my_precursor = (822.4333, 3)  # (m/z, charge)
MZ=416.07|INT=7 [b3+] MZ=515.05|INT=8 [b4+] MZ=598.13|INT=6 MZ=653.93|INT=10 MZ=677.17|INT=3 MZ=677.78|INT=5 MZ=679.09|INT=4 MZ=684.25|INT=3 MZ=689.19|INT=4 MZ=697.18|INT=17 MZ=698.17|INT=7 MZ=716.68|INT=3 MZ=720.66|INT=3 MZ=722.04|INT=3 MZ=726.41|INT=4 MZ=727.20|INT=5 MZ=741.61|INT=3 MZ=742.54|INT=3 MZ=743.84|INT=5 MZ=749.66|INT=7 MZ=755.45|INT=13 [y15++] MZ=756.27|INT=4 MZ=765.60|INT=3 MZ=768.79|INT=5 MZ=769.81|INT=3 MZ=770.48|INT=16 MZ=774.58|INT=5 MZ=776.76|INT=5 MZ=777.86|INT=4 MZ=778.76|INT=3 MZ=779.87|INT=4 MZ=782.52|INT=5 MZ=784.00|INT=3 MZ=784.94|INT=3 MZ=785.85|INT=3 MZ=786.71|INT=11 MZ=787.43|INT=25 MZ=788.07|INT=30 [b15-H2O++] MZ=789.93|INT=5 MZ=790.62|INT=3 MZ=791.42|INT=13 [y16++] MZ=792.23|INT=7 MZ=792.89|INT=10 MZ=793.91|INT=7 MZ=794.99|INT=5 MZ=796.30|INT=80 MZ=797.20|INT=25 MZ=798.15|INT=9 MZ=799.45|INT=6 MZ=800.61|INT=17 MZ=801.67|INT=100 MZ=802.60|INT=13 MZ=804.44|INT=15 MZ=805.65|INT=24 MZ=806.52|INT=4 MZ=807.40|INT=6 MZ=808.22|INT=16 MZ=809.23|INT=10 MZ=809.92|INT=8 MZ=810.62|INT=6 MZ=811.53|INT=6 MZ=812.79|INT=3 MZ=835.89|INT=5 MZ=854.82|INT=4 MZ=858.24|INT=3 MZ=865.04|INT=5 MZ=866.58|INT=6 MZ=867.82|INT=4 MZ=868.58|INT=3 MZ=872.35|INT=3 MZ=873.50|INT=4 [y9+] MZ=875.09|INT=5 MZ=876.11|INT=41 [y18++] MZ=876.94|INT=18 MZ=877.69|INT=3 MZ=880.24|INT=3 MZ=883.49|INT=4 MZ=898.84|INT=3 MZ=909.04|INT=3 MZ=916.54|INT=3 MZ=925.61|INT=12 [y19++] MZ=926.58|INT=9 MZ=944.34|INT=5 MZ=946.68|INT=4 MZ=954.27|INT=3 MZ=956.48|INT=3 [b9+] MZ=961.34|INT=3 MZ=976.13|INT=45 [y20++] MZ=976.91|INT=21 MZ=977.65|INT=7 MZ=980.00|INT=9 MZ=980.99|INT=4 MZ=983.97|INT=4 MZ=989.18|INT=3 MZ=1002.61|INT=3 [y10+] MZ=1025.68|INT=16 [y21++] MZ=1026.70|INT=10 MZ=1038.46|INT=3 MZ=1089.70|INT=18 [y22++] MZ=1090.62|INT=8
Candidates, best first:
- [+57.0215]-DDQVTVIGAGVTLHEALAAAESLK | 60%
- DD[+57.0215]QVTVIGAGVTLHEALAAAESLK | 5%
- D[+57.0215]DQVTVIGAGVTLHEALAAAESLK | 5%
- anything else | 30%
These differ only in where the modification sits.
Precursor neutral mass: 2464.278 Da

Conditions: Sample details: material: liver. Digestion of the proteins employed trypsin. The technique used to fragment the peptides was CID. MS2 resolution: low (0.5 m/z tolerance).